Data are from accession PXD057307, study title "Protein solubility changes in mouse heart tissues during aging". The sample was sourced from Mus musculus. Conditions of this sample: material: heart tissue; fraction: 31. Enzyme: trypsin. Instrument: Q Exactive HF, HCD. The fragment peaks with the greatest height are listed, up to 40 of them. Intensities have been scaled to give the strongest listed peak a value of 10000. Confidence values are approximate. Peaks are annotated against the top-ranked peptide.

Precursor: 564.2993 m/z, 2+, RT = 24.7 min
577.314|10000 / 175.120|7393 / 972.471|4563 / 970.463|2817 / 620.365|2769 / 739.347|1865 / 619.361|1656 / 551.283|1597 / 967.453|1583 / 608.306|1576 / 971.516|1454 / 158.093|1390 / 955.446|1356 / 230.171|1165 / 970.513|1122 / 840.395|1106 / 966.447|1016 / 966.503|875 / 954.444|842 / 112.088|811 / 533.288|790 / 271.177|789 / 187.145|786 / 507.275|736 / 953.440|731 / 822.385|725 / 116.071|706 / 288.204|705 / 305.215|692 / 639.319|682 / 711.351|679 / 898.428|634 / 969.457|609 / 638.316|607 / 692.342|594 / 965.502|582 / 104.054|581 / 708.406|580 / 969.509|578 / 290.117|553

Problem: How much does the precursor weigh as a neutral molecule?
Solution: It is 1126.584 Da, since (m/z − 1.00728) × 2 gives that value.

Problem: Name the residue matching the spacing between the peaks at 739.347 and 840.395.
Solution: Observed 101.048, residue mass 101.048, matched to threonine (T).

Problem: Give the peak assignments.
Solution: y1 +R = 175.12, y2 +I = 288.20, y5 +GMT = 577.31, y6 +D = 692.34, b2 +(tmtpro)-MD = 551.28, b3 +G = 608.31, b4 +M = 739.35, b5 +T = 840.40, y1-NH3 = 158.09, y2-NH3 = 271.18, b5-H2O = 822.39, a4 = 711.35, internal GMT = 290.12, M immonium = 104.05, R-NH3 immonium = 112.09, whole tag = 305.22

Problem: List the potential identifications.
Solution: (tmtpro)-MDGMTIR [99%]

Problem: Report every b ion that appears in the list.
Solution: b2, b3, b4 and b5.

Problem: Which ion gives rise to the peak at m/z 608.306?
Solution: mz=608.306; ion=b3; description=the first 3 residues (MDG), charge 1+

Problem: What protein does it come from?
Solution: Spliceosome associated factor 3, U4/U6 recycling protein (Sart3, Q9JLI8), residues 861 to 867.

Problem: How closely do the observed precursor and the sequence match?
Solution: Calculated m/z: 564.2972; error: +3.6 ppm.